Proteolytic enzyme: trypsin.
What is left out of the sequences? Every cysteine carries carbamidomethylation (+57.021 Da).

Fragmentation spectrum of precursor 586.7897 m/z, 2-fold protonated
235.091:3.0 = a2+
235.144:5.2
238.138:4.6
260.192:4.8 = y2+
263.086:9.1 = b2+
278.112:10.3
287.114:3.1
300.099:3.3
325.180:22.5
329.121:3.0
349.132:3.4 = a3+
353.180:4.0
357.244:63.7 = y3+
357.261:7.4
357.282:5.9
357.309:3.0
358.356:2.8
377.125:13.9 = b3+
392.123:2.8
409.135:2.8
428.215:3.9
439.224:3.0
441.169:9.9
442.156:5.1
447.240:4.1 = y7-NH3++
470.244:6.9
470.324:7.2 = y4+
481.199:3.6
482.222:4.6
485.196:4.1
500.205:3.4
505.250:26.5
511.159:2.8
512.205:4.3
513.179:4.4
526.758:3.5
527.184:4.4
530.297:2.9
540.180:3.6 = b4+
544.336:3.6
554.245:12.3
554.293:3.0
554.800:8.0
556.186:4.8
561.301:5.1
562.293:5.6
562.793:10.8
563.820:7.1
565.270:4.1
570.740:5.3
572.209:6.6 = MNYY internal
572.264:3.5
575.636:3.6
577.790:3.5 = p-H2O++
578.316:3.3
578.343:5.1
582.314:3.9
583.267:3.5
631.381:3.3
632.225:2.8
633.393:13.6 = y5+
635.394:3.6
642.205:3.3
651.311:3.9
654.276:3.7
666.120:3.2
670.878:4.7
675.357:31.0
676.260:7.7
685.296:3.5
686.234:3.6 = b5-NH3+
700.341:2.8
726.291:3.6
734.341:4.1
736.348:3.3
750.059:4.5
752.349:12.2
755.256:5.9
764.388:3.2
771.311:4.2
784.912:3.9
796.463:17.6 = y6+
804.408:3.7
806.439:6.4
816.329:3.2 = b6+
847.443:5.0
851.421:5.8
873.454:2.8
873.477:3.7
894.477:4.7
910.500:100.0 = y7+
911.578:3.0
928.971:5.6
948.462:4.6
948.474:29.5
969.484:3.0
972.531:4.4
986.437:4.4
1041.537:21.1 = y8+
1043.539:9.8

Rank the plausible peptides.
- MMNYYLPLK - 0.99

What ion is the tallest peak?
For m/z 910.500, the assignment is y7+: the last 7 residues (NYYLPLK), charge 1+.

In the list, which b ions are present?
b2, b3, b4 and b6.

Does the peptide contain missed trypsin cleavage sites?
Missed sites: 0.

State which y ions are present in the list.
y2, y3, y4, y5, y6, y7 and y8.